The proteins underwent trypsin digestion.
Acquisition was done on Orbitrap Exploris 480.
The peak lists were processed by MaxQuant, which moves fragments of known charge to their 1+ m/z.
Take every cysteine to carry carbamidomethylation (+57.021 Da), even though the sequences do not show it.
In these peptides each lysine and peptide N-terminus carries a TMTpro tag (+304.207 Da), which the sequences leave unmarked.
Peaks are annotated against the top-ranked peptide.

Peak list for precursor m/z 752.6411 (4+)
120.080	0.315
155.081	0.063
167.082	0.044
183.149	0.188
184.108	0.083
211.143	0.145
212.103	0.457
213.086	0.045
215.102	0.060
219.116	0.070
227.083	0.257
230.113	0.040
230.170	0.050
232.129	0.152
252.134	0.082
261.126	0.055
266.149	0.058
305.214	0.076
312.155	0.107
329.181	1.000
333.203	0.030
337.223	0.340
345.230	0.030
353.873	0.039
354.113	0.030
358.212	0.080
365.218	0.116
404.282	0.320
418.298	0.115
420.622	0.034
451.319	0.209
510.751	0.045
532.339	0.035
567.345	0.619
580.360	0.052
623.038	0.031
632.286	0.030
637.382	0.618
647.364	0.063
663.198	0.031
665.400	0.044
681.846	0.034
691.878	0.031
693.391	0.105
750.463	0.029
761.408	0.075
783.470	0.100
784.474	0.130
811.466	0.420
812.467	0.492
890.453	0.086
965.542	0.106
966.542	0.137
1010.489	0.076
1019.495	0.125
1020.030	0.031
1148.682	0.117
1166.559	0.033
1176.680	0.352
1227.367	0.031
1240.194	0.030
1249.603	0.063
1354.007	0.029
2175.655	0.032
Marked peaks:
mz,ion
451.319,y1 +K
580.360,y2 +E
637.382,y3 +G
750.463,y4 +I
418.298,b1 +I
532.339,b2 +N
647.364,b3 +D
761.408,b4 +N
890.453,b5 +E
1019.495,b6 +E
1166.559,b7 +F
1249.603,b8-H2O
358.212,PLF internal
632.286,PLFCN internal
120.080,imm(F)
305.214,tag ion
First choice: INDNEEFTIM[+15.9949]VPLFCNIGEK (0.99)
Calculated monoisotopic mass: 3006.5328 Da | Share of listed intensity explained: 22% | Backbone bonds with an ion: 11 of 19 | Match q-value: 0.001 | Measured neutral mass: 3006.535 Da